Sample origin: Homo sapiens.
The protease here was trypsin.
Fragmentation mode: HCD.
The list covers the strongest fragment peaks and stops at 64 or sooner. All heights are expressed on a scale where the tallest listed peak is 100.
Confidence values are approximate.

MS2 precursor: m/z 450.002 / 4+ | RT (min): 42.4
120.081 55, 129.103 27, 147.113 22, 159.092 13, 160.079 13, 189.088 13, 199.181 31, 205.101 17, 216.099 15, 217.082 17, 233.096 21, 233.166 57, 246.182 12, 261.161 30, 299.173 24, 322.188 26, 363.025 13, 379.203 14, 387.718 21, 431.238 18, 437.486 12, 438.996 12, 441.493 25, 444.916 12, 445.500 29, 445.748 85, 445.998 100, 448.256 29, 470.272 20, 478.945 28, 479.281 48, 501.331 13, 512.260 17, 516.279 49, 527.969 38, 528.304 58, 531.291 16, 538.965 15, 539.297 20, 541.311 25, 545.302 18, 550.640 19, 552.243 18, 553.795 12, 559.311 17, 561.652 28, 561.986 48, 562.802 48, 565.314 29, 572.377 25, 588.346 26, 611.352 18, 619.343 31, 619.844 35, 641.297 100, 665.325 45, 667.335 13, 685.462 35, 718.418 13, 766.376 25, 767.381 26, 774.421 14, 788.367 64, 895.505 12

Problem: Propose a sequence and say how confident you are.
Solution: NTFPKWKPGSLASHVK, confident, 99%

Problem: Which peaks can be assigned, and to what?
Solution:
  445.998 prec-NH3⁴⁺ iso1
  445.748 prec-NH3⁴⁺
  528.304 y14³⁺ iso1
  120.081 F immonium
  479.281 y13³⁺ iso1
  561.986 y15³⁺ iso1
  527.969 y14³⁺
  619.844 b11-H2O²⁺
  445.500 prec-H2O⁴⁺
  448.256 y9²⁺
  478.945 y13³⁺
  561.652 y15³⁺
  129.103 y1-H2O
  541.311 y5
  299.173 y9³⁺
  147.113 y1
  470.272 y4
  216.099 b2
  159.092 W immonium
  895.505 y9
  246.182 y2

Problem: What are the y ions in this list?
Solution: y1, y2, y4, y5, y9, y13, y14 and y15.

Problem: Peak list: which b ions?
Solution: b2.